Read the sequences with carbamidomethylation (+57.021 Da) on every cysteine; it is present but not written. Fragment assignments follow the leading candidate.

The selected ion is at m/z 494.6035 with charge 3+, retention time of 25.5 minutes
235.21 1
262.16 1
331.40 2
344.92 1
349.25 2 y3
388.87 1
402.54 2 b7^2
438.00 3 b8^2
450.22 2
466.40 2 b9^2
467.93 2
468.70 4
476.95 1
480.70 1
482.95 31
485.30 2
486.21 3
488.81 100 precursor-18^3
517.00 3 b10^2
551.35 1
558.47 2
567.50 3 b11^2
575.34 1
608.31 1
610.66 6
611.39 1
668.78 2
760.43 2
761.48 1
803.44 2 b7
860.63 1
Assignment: KYVLALDAGTTSSR
Assignment confidence: very high
Modifications: none
Formula: C64H108N18O22
Theoretical neutral mass: 1480.7886 Da
Precursor mass error: +0.1 ppm
Backbone bonds with an ion: 5 of 13
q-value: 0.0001
Protein match: Glycerol kinase (glpK, A0AAC9W3D5)
Species: Eubacterium limosum
Precursor neutral mass: 1480.789 Da

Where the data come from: The sample was obtained from Eubacterium limosum. Sample conditions: strain: ATCC 8486; genome: CP019962.1; material: cells; treatment: gamma-butyrobetaine as growth substrate; dose: 50 mM; medium: defined anaerobic low salt medium. Proteolytic enzyme: trypsin. For these measurements the instrument was Orbitrap Fusion. Fragment tolerance: 0.5 m/z.